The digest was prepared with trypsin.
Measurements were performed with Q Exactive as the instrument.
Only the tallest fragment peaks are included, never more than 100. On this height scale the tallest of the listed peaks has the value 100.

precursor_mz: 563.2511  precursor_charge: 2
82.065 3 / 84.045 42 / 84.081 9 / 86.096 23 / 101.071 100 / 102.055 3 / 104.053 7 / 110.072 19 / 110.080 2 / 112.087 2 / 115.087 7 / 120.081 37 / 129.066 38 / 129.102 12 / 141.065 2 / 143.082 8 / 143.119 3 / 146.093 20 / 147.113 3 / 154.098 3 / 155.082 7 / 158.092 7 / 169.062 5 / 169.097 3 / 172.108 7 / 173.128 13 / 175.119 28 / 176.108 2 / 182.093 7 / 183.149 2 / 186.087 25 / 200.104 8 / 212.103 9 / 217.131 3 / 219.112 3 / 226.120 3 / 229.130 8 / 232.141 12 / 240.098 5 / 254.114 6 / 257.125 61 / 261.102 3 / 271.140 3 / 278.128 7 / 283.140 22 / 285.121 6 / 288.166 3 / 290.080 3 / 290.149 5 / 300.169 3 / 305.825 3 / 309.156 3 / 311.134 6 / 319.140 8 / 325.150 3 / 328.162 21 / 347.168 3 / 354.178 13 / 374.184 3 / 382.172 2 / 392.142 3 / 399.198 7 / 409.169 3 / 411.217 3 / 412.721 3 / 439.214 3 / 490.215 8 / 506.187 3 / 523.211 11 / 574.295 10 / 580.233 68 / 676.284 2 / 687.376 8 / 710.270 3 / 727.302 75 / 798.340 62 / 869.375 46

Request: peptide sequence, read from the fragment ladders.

For the precursor at m/z 563.2511 in charge state 2+, the neutral mass is 1124.488 Da.

y series, read from the C-terminus, beginning at water plus a proton (19.018):
y1 175.119: +156.101 = R
y2 278.128: +103.009 = C
y3 409.169: +131.041 = M
y4 523.211: +114.042 = N
y5 580.233: +57.022 = G
y6 727.302: +147.069 = F
y7 798.340: +71.038 = A
y8 869.375: +71.035 = A
Gap from the last y ion to MH+: 256.12 = perhaps Q + Q

b series, reading in from the N-terminus, initial value a proton (1.007):
b? 129.066: +128.059 = a gap consistent with Q, or A + G
b? 257.125: +128.059 = Q
b? 328.162: +71.037 = A
b? 399.198: +71.036 = A

The steps fix {128.059}QAAFGNMCR, where a mass stands for residues that they leave open.

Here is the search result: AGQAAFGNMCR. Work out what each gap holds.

AG weighs 128.059, for the gap of 128.059.
Its calculated mass is 1124.486 Da, and the precursor gives 1124.488.

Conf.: 99%
Fragment ions: 84.045 [Q-NH3 immonium]; 101.071 [a2]; 104.053 [M immonium]; 112.087 [R-NH3 immonium]; 115.087 [int AA-CO]; 120.081 [F immonium]; 129.066 [b2]; 143.082 [int AA]; 158.092 [y1-NH3]; 172.108 [int QA-CO]; 175.119 [y1]; 186.087 [int GQ]; 200.104 [int QA]; 219.112 [int AF]; 229.130 [a3]; 240.098 [b3-NH3]; 257.125 [b3]; 261.102 [y2-NH3]; 271.140 [int QAA]; 278.128 [y2]; 290.149 [int AAF]; 300.169 [a4]; 311.134 [b4-NH3]; 319.140 [int FGN]; 328.162 [b4]; 382.172 [b5-NH3]; 392.142 [y3-NH3]; 399.198 [b5]; 409.169 [y3]; 506.187 [y4-NH3]; 523.211 [y4]; 580.233 [y5]; 710.270 [y6-NH3]; 727.302 [y6]; 798.340 [y7]; 869.375 [y8]